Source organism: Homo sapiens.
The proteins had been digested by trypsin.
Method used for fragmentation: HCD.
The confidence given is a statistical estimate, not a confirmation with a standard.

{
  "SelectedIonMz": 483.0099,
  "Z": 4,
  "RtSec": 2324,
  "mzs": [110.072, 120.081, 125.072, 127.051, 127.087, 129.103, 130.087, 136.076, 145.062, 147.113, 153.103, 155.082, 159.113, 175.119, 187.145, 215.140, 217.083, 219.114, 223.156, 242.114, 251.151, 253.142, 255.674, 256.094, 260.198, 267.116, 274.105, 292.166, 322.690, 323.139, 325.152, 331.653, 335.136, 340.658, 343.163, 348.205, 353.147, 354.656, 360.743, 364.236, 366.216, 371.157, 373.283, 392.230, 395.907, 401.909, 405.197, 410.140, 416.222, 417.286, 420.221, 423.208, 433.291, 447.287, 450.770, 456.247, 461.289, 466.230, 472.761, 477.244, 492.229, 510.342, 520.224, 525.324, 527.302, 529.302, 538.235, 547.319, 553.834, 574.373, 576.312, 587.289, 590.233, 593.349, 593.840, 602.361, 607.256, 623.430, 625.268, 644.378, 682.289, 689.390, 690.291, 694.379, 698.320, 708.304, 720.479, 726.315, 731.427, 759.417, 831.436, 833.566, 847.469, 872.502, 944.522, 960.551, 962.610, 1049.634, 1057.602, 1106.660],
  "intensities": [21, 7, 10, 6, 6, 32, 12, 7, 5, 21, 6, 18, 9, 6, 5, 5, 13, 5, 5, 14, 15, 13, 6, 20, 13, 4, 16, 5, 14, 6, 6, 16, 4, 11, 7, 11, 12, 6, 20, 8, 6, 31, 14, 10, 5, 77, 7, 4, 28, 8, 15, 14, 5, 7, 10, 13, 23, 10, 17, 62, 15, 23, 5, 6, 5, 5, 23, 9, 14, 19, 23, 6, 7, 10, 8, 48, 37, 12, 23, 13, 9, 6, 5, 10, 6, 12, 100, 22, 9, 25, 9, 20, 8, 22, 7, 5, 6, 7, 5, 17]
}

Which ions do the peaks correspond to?
147.113,y1
260.198,y2
373.283,y3
187.145,y3^2+
510.342,y4
255.674,y4^2+
623.430,y5
720.479,y6
360.743,y6^2+
833.566,y7
417.286,y7^2+
962.610,y8
1049.634,y9
525.324,y9^2+
1106.660,y10
553.834,y10^2+
602.361,y11^2+
401.909,y11^3+
292.166,b2
423.208,b3
538.235,b4
625.268,b5
726.315,b6
129.103,y1-H2O
130.087,y1-NH3
644.378,y12-NH3^2+
405.197,b3-H2O
520.224,b4-H2O
607.256,b5-H2O
708.304,b6-H2O
354.656,b6-H2O^2+
698.320,a6
127.051,int(GS-H2O)
127.087,int(PG-CO)
145.062,int(GS)
155.082,int(PG)
217.083,int(SE)
223.156,int(LH-CO)
242.114,int(PGS)
251.151,int(LH)
256.094,int(GSE-H2O)
274.105,int(GSE)
343.163,int(STPG)
348.205,int(PLH)
364.236,int(LHL)
371.157,int(PGSE)
410.140,int(YMD)
461.289,int(LPLH)
574.373,int(PLHLI)
110.072,imm(H)
136.076,imm(Y)

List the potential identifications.
KYMDSTPGSELPLHLIK
Confidence: high, 99%

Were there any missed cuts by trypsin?
The missed-cleavage count is 1, with no cut after K1.

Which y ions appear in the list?
y1, y2, y3, y4, y5, y6, y7, y8, y9, y10 and y11.

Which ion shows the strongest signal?
At m/z 720.479: y6, corresponding to the last 6 residues (PLHLIK), charge 1+.